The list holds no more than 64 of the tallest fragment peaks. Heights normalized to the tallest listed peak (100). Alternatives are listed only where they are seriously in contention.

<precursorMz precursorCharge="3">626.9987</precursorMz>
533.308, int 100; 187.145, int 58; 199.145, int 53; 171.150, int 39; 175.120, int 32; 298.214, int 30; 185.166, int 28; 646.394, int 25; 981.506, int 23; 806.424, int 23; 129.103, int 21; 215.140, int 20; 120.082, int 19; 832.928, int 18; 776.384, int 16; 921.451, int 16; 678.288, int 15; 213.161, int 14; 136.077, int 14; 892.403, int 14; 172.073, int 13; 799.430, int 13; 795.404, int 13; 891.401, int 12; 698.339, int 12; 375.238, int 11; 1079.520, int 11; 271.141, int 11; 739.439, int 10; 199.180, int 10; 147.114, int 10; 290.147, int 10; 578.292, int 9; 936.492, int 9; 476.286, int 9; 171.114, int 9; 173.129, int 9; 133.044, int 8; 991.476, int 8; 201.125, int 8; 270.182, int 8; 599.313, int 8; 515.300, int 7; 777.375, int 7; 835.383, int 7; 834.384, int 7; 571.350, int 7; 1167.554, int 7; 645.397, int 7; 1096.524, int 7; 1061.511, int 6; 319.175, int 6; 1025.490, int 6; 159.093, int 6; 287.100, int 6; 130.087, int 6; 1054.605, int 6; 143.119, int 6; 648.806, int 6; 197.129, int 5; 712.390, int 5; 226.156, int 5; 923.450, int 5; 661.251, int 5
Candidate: TILGVVEAC(cam)HSLGVMHR (very high, 99%)
Monoisotopic mass: 1877.9604 Da
Bonds covered: 11 of 16
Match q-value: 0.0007
Explained peaks:
  133.04 imm. C(cam)
  175.12 y1
  187.15 a2
  197.13 b2-H2O
  215.14 b2
  270.18 int(LGV)
  599.31 y5
  648.81 y11^2+
  698.34 y12^2+
  712.39 y6
  776.38 y14^2+
  799.43 y7
  832.93 y15^2+
  936.49 y8
  1096.52 y9
  1167.55 y10

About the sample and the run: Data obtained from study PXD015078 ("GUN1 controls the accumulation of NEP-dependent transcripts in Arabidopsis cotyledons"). The sample material stems from Arabidopsis thaliana. Sample conditions: strain: Col-0; genotype: wild type; material: seedlings (cotyledons); treatment: lincomycin; time: 6 days after sowing; extract: soluble protein fraction. For digestion, trypsin was used. Note that the instrument was Q Exactive.